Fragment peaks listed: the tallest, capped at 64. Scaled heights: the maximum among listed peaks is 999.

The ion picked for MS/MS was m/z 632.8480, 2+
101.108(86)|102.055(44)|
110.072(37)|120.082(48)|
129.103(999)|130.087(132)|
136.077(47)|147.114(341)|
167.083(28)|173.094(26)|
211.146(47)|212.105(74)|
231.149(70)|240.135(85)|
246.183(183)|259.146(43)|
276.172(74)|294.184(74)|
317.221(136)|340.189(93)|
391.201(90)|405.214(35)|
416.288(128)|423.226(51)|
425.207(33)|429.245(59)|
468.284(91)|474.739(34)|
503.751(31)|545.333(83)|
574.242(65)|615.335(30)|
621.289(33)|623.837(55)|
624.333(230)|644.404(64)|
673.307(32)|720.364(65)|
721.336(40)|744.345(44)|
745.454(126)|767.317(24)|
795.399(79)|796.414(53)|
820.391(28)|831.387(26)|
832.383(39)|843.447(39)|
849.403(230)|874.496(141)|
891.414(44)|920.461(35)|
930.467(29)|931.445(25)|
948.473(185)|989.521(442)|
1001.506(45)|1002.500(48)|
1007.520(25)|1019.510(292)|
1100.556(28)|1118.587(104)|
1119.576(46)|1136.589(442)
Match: KFDETVEVAVK (confidence 0.99)
Modified residues: none
Chemical formula: C57H93N13O19
Calculated monoisotopic mass: 1263.6711 Da
Precursor mass error: +8.2 ppm
Share of listed intensity explained: 78%
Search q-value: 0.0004
Observed mass: 1263.681 Da
Fragment annotation:
y(1)-H2O: 129.10
y(10): 1136.59
y(9): 989.52
y(1): 147.11
b(9): 1019.51
precursor-NH3++: 624.33
b(7): 849.40
b(8): 948.47
y(2): 246.18
y(8): 874.50
y(3): 317.22
y(1)-NH3: 130.09
y(4): 416.29
y(7): 745.45
b(10): 1118.59
b(3): 391.20
a(1): 101.11
y(5): 545.33
b(2): 276.17
b(6): 720.36
y(6): 644.40
precursor-H2O++: 623.84
F immonium: 120.08
y(10)-NH3: 1119.58
b(9)-H2O: 1001.51
E immonium: 102.06
b(2)-NH3: 259.15
b(7)-NH3: 832.38
b(8)++: 474.74
b(5): 621.29
b(7)++: 425.21
b(8)-H2O: 930.47
b(10)-H2O: 1100.56
b(7)-H2O: 831.39
b(8)-NH3: 931.45

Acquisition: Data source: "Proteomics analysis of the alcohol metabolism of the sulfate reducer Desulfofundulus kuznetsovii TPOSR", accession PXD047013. Organism: Desulfofundulus sp. TPOSR. The sample: strain: TPOSR (DSM 110707); genome: GCF_011393055.1; material: cells; treatment: methanol (20 mM) as electron donor; time: mid-exponential phase. The sample was digested using trypsin. MS2 spectra: HCD, acquired on Orbitrap Exploris 480.